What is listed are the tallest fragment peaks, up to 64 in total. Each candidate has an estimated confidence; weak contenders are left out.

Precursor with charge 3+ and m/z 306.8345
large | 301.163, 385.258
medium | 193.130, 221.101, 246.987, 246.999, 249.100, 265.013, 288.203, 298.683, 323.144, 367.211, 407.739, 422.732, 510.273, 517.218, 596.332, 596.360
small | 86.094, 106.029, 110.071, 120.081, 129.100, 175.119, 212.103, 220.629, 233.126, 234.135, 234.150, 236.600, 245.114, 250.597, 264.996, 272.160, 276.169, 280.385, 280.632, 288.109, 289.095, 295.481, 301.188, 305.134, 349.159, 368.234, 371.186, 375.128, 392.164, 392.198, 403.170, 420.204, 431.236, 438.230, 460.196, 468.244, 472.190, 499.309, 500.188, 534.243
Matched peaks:
m/z 175.12: y1+
m/z 288.20: y2+
m/z 385.26: y3+
m/z 193.13: y3++
m/z 596.36: y5+
m/z 298.68: y5++
m/z 367.21: y6++
m/z 431.24: y7++
m/z 323.14: b3+
m/z 420.20: b4+
m/z 534.24: b5+
m/z 368.23: y3-NH3+
m/z 422.73: y7-NH3++
m/z 305.13: b3-H2O+
m/z 403.17: b4-NH3+
m/z 517.22: b5-NH3+
m/z 301.16: parent-NH3+++
m/z 212.10: int. PN
m/z 349.16: int. HPN
m/z 86.09: immonium L/I
m/z 110.07: immonium H
Assignment: GQHPNPLR, probability 0.99
Modifications: none | Molecular formula: C39H63N15O11 | Precursor mass error: -1.6 ppm | From protein: Platelet-activating factor acetylhydrolase IB subunit alpha1 (PAFAH1B3, Q15102) | Residues: 142-149 | Measured neutral mass: 917.482 Da | Residues the ladder does not order: none

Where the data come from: Species: Homo sapiens. Cleavage enzyme: trypsin. MS/MS acquired on TripleTOF 5600.